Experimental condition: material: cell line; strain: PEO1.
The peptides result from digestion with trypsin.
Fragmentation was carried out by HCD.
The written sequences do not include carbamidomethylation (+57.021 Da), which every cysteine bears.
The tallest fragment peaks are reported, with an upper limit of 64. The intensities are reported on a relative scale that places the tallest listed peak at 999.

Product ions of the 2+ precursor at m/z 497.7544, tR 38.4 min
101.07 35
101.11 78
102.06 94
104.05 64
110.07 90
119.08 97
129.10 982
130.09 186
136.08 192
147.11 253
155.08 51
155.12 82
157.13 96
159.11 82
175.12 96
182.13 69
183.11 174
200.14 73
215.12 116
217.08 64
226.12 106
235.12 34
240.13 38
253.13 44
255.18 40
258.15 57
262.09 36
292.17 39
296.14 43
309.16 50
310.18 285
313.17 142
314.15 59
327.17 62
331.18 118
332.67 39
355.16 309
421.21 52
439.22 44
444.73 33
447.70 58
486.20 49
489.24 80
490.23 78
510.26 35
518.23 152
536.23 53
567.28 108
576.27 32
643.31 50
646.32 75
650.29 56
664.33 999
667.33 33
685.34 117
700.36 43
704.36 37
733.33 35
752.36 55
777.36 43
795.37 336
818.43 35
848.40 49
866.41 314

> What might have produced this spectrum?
{"KAMPGAEYK": "very high"}

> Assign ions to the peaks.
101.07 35 ?
101.11 78 a1
102.06 94 imm(E)
104.05 64 imm(M)
110.07 90 ?
119.08 97 ?
129.10 982 y1-18
130.09 186 y1-17
136.08 192 imm(Y)
147.11 253 y1
155.08 51 int(PG)
155.12 82 ?
157.13 96 ?
159.11 82 ?
175.12 96 ?
182.13 69 b2-18
183.11 174 b2-17
200.14 73 b2
215.12 116 ?
217.08 64 ?
226.12 106 int(PGA)
235.12 34 ?
240.13 38 ?
253.13 44 ?
255.18 40 ?
258.15 57 ?
262.09 36 ?
292.17 39 y2-18
296.14 43 ?
309.16 50 ?
310.18 285 y2
313.17 142 b3-18
314.15 59 ?
327.17 62 ?
331.18 118 b3
332.67 39 y6^2+
355.16 309 int(PGAE)
421.21 52 y3-18
439.22 44 y3
444.73 33 ?
447.70 58 ?
486.20 49 ?
489.24 80 p-17^2+
490.23 78 ?
510.26 35 y4
518.23 152 int(PGAEY)
536.23 53 ?
567.28 108 y5
576.27 32 ?
643.31 50 ?
646.32 75 y6-18
650.29 56 ?
664.33 999 y6
667.33 33 b7-18
685.34 117 b7
700.36 43 ?
704.36 37 ?
733.33 35 ?
752.36 55 ?
777.36 43 y7-18
795.37 336 y7
818.43 35 ?
848.40 49 b8
866.41 314 y8